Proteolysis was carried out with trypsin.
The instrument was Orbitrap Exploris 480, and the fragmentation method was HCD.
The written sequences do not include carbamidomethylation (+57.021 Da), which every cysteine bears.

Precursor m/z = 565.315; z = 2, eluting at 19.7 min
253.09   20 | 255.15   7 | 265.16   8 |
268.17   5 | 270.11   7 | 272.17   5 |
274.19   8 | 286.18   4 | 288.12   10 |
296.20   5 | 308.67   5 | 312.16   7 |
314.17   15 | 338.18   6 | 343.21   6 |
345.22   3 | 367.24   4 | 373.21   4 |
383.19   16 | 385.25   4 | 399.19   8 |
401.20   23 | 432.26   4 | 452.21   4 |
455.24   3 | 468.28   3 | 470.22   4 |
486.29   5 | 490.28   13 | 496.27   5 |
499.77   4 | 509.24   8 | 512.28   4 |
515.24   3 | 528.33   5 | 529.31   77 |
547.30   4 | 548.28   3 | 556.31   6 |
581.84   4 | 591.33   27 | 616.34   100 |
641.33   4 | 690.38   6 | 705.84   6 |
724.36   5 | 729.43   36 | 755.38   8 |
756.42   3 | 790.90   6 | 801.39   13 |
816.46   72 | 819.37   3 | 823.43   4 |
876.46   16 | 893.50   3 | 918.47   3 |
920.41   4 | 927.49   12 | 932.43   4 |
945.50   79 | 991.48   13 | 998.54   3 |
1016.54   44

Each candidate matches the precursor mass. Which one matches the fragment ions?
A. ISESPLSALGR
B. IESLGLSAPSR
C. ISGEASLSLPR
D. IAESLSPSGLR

D = IAESLSPSGLR. Matched b and y ions: 2 for A, 1 for B, 3 for C and 12 for D.

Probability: 99%
What each peak is: {"y5++": 265.16, "a3": 286.18, "AES internal": 288.12, "y6++": 308.67, "b3": 314.17, "y3": 345.22, "a4": 373.21, "b4-H2O": 383.19, "b4": 401.20, "y4": 432.26, "y10-H2O++": 499.77, "y5-NH3": 512.28, "y5": 529.31, "prec-H2O++": 556.31, "y6": 616.34, "y7": 729.43, "y8": 816.46, "y9-H2O": 927.49, "y9": 945.50, "y10": 1016.54}